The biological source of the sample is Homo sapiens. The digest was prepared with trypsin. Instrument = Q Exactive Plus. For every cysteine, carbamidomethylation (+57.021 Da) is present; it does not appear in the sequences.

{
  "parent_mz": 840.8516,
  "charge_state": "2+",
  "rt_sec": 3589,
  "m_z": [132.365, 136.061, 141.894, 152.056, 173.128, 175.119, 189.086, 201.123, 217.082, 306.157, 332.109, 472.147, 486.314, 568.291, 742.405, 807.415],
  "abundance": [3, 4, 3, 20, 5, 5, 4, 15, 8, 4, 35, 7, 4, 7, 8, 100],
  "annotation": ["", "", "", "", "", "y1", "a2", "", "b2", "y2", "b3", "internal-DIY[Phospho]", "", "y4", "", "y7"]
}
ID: SEDIY[Phospho]ADPAAYVMR
Conf.: 90%
Calculated monoisotopic mass: 1679.6902 Da; Precursor error: -0.9 ppm; Matched intensity: 73%; Backbone bonds with an ion: 6 of 13; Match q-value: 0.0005; Observed mass: 1679.689 Da